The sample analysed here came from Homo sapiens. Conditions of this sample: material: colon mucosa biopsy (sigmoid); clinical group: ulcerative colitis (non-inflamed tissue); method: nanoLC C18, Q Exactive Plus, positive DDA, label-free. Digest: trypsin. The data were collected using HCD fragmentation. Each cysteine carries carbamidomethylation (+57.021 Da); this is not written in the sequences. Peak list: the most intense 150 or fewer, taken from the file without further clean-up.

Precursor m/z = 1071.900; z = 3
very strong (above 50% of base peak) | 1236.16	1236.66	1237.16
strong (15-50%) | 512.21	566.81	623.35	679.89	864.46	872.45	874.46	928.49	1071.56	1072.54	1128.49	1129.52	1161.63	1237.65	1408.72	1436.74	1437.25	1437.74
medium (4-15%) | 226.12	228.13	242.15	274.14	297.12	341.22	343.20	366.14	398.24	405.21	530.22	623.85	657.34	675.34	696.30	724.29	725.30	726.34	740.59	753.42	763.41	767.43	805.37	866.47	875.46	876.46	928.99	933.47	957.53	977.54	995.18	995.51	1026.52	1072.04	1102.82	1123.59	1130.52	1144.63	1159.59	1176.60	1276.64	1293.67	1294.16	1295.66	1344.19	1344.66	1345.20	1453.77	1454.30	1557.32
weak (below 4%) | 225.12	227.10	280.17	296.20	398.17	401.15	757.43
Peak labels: y8 (874.46); y11 +GLD (1159.59); y17^2 (928.49); y22^2 (1236.16); y23^2 +D (1293.67); y24^2 +T (1344.19); y26^2 +GQ (1436.74); y28^2 +IQ (1557.32); b3 +VIQ (341.22); b4 +G (398.24); b13-NH3 (1453.77); parent^3 (1071.56); int ALG (242.15); y8 isotope (875.46); y8 2nd isotope (876.46); y17^2 isotope (928.99); y22^2 isotope (1236.66); y22^2 2nd isotope (1237.16); y26^2 isotope (1437.25); y26^2 2nd isotope (1437.74)
Candidate: VIQGQTDPEYLLLGQRLEGLDTGWNALGR selected as M+1 - strong, 90%
Mods: none; Calculated mass: 3211.6626 Da; Explained intensity: 46%; Protein: Spectrin beta chain, erythrocytic (SPTB, P11277); Observed mass: 3212.678 Da (M+1 peak)